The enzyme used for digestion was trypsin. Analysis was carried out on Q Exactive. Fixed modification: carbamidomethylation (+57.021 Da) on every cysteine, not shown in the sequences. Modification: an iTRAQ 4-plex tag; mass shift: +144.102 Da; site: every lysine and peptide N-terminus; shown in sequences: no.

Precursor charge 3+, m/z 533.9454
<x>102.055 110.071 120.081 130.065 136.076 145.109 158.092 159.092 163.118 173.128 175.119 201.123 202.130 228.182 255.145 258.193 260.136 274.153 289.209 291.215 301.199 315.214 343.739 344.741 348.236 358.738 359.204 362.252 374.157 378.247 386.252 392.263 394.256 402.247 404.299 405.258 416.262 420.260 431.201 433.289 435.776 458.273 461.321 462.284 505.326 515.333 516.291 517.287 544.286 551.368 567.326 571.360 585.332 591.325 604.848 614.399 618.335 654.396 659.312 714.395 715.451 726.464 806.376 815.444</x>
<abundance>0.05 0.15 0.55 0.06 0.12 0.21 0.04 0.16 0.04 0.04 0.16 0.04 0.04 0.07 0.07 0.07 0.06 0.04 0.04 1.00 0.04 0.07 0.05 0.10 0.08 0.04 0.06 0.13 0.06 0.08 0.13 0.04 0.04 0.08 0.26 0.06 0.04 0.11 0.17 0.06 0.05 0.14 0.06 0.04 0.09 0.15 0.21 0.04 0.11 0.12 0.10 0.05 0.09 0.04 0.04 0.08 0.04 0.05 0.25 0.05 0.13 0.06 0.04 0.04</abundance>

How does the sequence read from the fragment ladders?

The precursor appears at m/z 533.9454 with charge 3+; its neutral mass is 1598.814 Da.

For the y series, read from the C-terminus and start from water plus a proton (19.018):
y1 291.215: +272.197 = K(+144.10)
y2 404.299: +113.084 = L/I
y3 551.368: +147.069 = F
Going from the last y ion to the whole peptide (MH+): 1048.45 = unidentified residues

b-ion series, N-terminus onward, starting at 1.007 (a proton):
b1 260.136: +259.129 = D with the terminal +144.10
b3 431.201: +171.065 = a mass that would fit G + N
b4 544.286: +113.085 = L/I
b5 659.312: +115.026 = D
b6 806.376: +147.064 = F

The complement of y 551.368 lies 243.08 from b 806.376: a mass that would fit D + Q, or E + N, or G + W

Sequence with mass gaps: D[171.065 Da]LDF[243.08 Da]FLK. Read L as L or I.

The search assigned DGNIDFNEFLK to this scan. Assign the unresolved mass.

Gap 171.065 -> GN (171.064)
Gap 243.08 -> NE (243.086)
Peptide mass: 1598.818 Da (calculated).

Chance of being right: 99%
Matched peaks:
m/z 102.055: immonium E
m/z 120.081: immonium F
m/z 145.109: cleaved tag
m/z 260.136: b(1)
m/z 291.215: y(1)
m/z 404.299: y(2)
m/z 431.201: b(3)
m/z 516.291: a(4)
m/z 544.286: b(4)
m/z 551.368: y(3)
m/z 659.312: b(5)
m/z 806.376: b(6)